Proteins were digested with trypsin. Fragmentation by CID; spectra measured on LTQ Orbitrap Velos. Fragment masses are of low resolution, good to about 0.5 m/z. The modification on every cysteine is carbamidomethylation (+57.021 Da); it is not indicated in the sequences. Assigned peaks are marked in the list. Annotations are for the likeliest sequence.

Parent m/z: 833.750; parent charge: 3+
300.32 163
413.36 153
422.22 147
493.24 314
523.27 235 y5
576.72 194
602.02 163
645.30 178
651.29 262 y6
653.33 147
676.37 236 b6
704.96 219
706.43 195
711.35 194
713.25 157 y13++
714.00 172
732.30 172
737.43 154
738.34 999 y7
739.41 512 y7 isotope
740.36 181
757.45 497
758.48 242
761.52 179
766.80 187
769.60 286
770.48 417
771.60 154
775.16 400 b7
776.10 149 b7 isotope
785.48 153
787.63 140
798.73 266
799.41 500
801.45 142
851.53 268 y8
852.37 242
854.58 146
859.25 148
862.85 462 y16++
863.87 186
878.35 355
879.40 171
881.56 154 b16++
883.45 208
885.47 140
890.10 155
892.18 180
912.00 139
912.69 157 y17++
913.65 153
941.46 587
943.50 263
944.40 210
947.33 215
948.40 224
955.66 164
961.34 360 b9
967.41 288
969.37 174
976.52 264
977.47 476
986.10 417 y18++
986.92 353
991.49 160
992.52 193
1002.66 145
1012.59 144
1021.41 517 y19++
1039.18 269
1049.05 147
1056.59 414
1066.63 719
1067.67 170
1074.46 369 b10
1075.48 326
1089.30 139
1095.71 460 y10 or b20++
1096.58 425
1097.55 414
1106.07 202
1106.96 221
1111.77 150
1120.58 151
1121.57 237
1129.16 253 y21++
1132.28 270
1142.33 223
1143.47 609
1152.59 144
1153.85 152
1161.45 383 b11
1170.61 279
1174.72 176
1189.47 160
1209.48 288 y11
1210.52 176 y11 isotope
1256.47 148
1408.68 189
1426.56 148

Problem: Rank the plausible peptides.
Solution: EIQSAFVSVLSENDELSQDVASK(+4)
Est. probability: 0.99

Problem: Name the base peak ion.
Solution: The peak at m/z 738.34 is assigned to y7, which represents the last 7 residues (SQDVASK), charge 1+.

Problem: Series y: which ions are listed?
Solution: y5, y6, y7, y8, y11, y13, y16, y17, y18, y19 and y21.

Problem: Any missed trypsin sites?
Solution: Missed sites: 0.